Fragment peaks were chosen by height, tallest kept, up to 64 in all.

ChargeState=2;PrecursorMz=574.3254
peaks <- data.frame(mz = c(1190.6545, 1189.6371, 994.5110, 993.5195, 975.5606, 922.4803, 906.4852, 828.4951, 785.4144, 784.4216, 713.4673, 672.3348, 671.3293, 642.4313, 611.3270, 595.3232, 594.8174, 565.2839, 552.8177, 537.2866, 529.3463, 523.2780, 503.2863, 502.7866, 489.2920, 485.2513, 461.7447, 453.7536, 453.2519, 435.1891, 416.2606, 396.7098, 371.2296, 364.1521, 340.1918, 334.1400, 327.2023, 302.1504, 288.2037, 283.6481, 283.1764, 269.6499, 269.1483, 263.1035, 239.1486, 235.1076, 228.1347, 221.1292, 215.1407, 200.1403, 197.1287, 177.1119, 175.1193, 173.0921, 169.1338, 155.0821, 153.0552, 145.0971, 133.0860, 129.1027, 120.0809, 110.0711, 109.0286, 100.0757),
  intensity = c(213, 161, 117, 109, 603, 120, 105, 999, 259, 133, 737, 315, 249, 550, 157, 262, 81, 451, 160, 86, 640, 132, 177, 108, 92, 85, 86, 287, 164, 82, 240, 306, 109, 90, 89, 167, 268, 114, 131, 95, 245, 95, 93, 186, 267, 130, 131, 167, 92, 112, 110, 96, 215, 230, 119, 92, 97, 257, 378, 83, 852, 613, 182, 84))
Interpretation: ATFDALLQIR (0.90)
PTMs: none | Chemical formula: C52H86N14O15 | Precursor mass error: -3.0 ppm | Bonds covered: 8 of 9 | From protein: Small ribosomal subunit protein uS5 (rpsE, F0RF09) | Organism: Cellulophaga lytica | Measured neutral mass: 1146.636 Da
Annotation: imm. F = 120.08; a2 = 145.10; b2-H2O = 155.08; b2 = 173.09; y1 = 175.12; internal-FD-CO = 235.11; internal-FD = 263.10; y2 = 288.20; b3-H2O = 302.15; internal-FDA = 334.14; internal-TFD = 364.15; y3 = 416.26; b4 = 435.19; y4 = 529.35; y5 = 642.43; y6 = 713.47; y7 = 828.50; y8 = 975.56

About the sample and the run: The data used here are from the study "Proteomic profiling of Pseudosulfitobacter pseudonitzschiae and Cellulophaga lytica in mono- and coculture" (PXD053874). The study's record names Cellulophaga lytica and Pseudosulfitobacter pseudonitzschiae. The study examines how coculture on agar affects the proteomes of the marine bacteria Pseudosulfitobacter pseudonitzschiae SW and Cellulophaga lytica PlyA2, which interact through microbial hitchhiking. Monocultures of each strain and cocultures were grown on rich marine agar, with four biological replicate plates per condition, and analysed by label-free shotgun proteomics. Cells harvested from RMAR agar plates, lysed in SDS/DTT buffer by sonication, digested using protein aggregation capture on microparticles; nano-LC (nLC1000) Orbitrap Exploris 480 data-dependent MS/MS, label-free quantification with MaxQuant. Sample details: material: cells from agar colonies; medium: RMAR agar (1.2% agar). Protease for the digest: trypsin. Instrument: Orbitrap Exploris 480, HCD.